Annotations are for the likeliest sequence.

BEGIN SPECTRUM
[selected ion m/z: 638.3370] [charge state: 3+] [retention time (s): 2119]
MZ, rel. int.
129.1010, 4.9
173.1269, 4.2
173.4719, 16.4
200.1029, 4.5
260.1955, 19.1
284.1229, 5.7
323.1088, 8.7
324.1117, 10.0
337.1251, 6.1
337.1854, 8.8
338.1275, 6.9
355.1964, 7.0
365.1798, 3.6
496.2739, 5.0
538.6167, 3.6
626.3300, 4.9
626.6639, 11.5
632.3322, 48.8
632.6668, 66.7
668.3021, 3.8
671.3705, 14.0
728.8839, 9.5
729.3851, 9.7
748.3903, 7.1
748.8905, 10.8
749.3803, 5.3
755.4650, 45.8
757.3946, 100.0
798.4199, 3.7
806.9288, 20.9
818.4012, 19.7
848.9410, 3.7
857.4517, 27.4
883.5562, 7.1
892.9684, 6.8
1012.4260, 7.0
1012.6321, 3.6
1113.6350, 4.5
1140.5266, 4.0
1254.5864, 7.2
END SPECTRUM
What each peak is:
260.1955  y2 +LK
755.4650  y7
883.5562  y8 +K
671.3705  y12^2
728.8839  y13^2 +D
757.3946  y14^2 +G
806.9288  y15^2 +V
857.4517  y16^2 +T
892.9684  y17^2 +A
200.1029  b2 +QA
129.1010  y1-18
748.3903  y14-18^2
798.4199  y15-17^2
848.9410  y16-17^2
284.1229  b3-17
668.3021  b7-18
1012.4260  b10-18
1140.5266  b11-18
818.4012  b16-18^2
632.3322  p-18^3
337.1854  EKP-18 internal
355.1964  EKP internal
496.2739  PGLLD internal
632.6668  p-18^3 iso1
729.3851  y13^2 iso1
748.8905  y14-18^2 iso1
Likeliest peptide: QATVGDNNTEKPGLLDLK
Probability: 99%
Intensity explained: 83% | Source protein: Acyl-coenzyme A binding protein (acb1, B6JXZ8) | Position in protein: 83-100 | Taxon: Schizosaccharomyces japonicus | Neutral mass: 1911.989 Da

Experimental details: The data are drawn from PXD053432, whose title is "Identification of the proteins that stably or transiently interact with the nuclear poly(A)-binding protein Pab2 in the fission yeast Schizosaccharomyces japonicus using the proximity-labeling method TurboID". The biological material was derived from Schizosaccharomyces japonicus. Sample details: material: vegetative cells; genotype: parental strain (untagged); treatment: no bait (parental control); extract: streptavidin enrichment of biotinylated proteins. The digesting enzyme was trypsin. The peptide ions were fragmented by HCD; the mass spectrometer was Orbitrap Fusion.